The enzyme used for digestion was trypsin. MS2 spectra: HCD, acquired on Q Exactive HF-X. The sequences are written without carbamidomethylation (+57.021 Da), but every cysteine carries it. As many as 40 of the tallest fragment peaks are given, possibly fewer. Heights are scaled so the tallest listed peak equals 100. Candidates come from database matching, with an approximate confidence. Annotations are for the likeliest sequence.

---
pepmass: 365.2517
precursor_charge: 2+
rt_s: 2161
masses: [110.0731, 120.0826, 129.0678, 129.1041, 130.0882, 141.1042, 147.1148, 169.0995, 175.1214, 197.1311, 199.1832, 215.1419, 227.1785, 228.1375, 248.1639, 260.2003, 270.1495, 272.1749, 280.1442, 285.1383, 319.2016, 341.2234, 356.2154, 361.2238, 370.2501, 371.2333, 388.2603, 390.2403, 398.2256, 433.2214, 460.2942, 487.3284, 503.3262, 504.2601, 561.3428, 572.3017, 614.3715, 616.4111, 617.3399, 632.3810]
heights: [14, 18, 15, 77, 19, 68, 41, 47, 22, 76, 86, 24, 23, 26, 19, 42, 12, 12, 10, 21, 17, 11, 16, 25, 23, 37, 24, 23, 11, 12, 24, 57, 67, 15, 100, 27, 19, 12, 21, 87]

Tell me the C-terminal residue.
Lysine, i.e. K.

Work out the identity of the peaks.
129.10 y1-H2O | 130.09 y1-NH3 | 147.11 y1 | 199.18 a2 | 227.18 b2 | 248.16 y2 | 319.20 y3 | 390.24 y4 | 503.33 y5 | 616.41 y6

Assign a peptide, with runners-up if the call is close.
LIIAATK (confidence 90%); alternatively LLIAATK (confidence 10%)

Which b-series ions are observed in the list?
b2.